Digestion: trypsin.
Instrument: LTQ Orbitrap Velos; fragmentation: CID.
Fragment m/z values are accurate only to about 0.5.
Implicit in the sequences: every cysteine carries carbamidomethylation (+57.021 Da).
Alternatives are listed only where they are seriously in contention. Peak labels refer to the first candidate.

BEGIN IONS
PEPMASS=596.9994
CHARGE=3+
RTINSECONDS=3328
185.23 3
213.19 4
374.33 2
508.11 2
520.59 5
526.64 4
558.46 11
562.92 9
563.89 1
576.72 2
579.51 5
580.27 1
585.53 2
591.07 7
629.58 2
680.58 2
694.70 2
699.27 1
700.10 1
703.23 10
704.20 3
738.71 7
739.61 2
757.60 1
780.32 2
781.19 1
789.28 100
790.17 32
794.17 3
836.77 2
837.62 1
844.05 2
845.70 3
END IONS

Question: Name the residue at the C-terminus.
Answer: It is lysine (K).

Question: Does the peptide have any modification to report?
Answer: No, none to report.

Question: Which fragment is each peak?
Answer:
508.11: y9 2+
703.23: y12 2+
738.71: y13 2+
789.28: y14 2+
526.64: y14 3+
845.70: y15 2+
213.19: b2
185.23: a2
558.46: y15-NH3 3+ or y15-H2O 3+
591.07: precursor-H2O 3+

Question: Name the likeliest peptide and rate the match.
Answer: VITAFNEGLKNLDNLK [0.99]

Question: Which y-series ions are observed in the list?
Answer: y9, y12, y13, y14 and y15.

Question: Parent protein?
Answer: Hemoglobin subunit beta-2 (Hbb-b2, P02089), residues 68 to 83 (not unique: other genes encoding it, 1).